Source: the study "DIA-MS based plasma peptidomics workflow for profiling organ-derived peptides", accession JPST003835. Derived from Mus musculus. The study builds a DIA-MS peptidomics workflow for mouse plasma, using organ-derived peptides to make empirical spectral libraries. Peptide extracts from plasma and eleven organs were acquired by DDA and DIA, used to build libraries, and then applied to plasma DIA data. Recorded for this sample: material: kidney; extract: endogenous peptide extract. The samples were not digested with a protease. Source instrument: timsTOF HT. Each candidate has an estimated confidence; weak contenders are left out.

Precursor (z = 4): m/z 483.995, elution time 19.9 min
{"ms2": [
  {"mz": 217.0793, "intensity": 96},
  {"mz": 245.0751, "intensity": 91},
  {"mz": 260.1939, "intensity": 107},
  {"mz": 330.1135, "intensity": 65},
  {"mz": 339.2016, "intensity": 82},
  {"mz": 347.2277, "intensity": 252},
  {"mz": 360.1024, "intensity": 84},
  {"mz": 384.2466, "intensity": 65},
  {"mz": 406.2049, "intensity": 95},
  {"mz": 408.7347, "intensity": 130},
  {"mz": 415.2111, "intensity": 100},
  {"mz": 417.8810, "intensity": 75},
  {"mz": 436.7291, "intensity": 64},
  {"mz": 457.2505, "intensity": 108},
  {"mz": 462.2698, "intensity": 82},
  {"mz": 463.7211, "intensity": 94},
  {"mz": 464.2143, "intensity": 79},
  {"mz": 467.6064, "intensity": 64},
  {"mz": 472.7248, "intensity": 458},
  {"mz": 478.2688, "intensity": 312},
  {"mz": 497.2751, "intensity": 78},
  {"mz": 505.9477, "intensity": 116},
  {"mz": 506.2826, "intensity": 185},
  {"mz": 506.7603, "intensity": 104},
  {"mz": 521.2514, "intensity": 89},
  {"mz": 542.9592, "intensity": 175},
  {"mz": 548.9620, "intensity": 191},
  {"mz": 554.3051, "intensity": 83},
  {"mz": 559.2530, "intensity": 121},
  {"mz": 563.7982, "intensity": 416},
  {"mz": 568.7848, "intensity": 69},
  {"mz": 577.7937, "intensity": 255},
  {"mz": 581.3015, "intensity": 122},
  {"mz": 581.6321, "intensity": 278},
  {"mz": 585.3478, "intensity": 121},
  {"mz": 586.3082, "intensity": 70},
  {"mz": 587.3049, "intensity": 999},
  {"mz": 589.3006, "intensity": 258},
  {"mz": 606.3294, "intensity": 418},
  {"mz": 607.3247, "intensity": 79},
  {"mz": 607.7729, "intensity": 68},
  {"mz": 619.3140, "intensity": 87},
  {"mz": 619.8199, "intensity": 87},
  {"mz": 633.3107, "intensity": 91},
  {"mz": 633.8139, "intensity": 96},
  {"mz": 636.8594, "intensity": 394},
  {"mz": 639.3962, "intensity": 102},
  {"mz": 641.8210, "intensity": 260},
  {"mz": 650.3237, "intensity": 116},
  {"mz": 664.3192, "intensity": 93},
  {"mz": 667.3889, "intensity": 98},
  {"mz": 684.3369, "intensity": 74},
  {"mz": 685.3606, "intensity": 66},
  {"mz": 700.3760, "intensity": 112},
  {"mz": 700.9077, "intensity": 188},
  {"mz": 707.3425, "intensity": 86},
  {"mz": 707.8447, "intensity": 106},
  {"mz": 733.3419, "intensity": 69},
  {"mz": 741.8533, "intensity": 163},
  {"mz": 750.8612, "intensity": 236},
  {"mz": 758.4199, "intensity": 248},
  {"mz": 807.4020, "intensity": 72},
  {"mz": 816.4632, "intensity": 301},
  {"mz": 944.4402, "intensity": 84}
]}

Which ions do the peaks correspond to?
y2 = 260.1939, y3 = 347.2277, y4 = 478.2688, y5 = 606.3294, y7 = 816.4632, y7++ = 408.7347, y11++ = 636.8594, y12++ = 700.9077, y12+++ = 467.6064, y13++ = 758.4199, y13+++ = 505.9477, y14+++ = 548.9620, y15+++ = 587.3049, b9++ = 559.2530, b10++ = 607.7729, b11++ = 664.3192, y5-NH3 = 589.3006, y8-H2O++ = 457.2505, int DE = 245.0751, int PIQ = 339.2016, int DED = 360.1024, y13+++ isotope = 506.2826

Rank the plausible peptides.
(+42.01)-MDEDKGKRDPIQMSLK 99%

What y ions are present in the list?
y2, y3, y4, y5, y7, y11, y12, y13, y14 and y15.

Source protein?
Amino acid transporter heavy chain SLC3A1 (Slc3a1, Q91WV7), residues 1 to 16.

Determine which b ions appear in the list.
b9, b10 and b11.

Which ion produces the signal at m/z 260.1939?
The signal at m/z 260.1939 is annotated y2: the last 2 residues (LK), charge 1+.